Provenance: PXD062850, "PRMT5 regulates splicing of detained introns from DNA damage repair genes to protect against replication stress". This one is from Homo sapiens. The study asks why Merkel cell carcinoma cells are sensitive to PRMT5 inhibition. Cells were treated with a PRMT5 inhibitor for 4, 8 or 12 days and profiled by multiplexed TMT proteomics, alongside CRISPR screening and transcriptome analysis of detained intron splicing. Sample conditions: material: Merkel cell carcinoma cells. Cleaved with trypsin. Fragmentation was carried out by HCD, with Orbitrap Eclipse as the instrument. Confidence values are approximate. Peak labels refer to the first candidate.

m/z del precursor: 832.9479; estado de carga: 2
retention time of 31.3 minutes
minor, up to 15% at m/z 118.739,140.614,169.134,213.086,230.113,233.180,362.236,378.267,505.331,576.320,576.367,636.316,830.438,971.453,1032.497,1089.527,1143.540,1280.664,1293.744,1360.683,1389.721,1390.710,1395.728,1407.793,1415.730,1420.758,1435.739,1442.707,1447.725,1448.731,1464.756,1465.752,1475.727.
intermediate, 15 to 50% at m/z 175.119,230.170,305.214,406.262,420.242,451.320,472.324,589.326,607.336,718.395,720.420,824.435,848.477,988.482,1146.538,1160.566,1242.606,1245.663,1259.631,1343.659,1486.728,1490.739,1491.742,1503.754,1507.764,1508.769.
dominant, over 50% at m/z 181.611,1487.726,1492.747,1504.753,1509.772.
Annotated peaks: {"175.119": "y1+", "305.214": "cleaved tag", "378.267": "a1+", "406.262": "b1+", "472.324": "y4+", "720.420": "b4+", "824.435": "p-NH3++", "830.438": "y7+", "1032.497": "y9+", "1146.538": "y10+", "1242.606": "y11-NH3+", "1259.631": "y11+"}
Peptide: (+304.21)-TINSDNEDLLAR [0.90]
PTMs: a TMTpro tag on the N-terminus
Formula: C63[13C]7H118N18[15N]2O26
Bonds covered: 7 of 11
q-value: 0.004
Species: Homo sapiens
Precursor neutral mass: 1663.881 Da
Order not fixed by the main ion series: N6-D8, L9-A11